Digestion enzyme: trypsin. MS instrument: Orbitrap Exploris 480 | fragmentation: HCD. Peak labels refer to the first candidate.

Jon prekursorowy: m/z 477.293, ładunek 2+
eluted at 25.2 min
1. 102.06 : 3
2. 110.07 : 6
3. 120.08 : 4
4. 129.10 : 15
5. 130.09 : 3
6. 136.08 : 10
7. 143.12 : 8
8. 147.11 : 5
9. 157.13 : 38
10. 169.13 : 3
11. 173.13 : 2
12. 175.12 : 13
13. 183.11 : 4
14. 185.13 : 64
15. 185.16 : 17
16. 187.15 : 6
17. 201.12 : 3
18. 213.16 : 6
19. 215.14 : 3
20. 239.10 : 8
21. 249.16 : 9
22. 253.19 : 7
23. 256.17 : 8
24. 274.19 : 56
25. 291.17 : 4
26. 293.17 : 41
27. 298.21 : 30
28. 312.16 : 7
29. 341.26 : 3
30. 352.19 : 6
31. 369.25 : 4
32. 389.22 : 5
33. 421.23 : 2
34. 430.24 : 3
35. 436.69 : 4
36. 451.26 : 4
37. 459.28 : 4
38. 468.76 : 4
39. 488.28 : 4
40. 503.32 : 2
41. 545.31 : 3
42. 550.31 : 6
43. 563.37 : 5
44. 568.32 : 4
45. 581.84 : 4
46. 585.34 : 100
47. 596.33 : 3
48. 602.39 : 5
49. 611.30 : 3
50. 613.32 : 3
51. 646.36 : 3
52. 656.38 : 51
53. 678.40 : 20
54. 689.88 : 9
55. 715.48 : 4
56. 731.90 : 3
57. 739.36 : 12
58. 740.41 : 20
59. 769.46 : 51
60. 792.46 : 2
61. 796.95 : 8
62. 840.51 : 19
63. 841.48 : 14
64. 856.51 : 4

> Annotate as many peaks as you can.
y5	585.34
b2	185.13
y2	274.19
y7	769.46
y6	656.38
y5^2	293.17
a2	157.13
b3	298.21
y1	175.12
int(ALA)	256.17
int(PVD)	312.16
y3	389.22
b4	369.25
y5-NH3	568.32
y4	488.28
a4	341.26

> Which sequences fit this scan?
LALAPVDVR
Confidence: near certain, 99%
Runners-up: nothing close